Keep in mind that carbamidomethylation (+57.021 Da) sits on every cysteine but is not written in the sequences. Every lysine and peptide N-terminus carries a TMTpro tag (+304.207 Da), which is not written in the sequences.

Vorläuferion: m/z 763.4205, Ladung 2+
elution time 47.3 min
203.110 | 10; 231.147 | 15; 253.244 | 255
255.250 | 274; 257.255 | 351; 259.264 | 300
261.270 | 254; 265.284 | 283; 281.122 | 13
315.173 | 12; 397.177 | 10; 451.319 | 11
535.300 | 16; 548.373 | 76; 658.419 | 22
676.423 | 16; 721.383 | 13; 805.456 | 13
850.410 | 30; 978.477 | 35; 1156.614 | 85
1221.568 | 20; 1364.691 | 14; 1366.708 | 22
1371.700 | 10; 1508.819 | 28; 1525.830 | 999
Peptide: TEGEEQPK - 90%
Mass error: -1.1 ppm
Explained intensity: 38%
Protein match: Protein XRP2 (Rp2, G3IFQ5)
Protein's organism: Cricetulus griseus
Measured neutral mass: 1524.826 Da
Annotated peaks:
| m/z | ion |
|---|---|
| 451.319 | y1 |
| 535.300 | b2 |
| 548.373 | y2 |
| 658.419 | y3-H2O |
| 676.423 | y3 |
| 721.383 | b4 |
| 850.410 | b5 |
| 978.477 | b6 |
| 1525.830 | parent |

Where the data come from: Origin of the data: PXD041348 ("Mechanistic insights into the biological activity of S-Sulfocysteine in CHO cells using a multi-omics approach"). Sample source (organism): Cricetulus griseus. Protease: trypsin. Mass spectrometer used: timsTOF Pro.